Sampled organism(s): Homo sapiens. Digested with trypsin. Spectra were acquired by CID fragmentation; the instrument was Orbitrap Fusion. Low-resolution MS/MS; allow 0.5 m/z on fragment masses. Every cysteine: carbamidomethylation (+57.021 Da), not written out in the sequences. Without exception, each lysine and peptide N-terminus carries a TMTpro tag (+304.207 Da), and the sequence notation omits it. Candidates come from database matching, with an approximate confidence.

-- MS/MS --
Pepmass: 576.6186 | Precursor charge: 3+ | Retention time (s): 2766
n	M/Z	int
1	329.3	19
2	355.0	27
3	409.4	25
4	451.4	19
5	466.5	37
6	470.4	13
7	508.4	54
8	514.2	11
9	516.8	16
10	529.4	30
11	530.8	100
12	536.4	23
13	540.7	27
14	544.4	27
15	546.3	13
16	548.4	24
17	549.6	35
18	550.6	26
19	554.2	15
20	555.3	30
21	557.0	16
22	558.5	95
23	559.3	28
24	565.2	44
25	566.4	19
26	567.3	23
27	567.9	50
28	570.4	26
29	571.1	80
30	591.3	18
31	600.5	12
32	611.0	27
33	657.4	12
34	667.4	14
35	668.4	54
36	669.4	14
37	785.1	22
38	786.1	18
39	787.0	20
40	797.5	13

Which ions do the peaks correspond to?
ion	m/z
y1	451.4
y2	508.4
y3	668.4
y4	797.5
y6++	536.4
y7++	600.5
b2	529.4
b3	657.4
b3++	329.3
b4++	409.4
b5++	466.5
b6++	530.8
b7++	611.0
precursor-H2O+++	571.1
y3 isotope	669.4

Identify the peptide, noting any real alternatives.
SHQCNECGK, 99%

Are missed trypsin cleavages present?
There are none.

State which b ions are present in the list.
b2, b3, b4, b5, b6 and b7.

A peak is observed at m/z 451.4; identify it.
Ion: y1. m/z: 451.4. Corresponds to the last residue (K), charge 1+.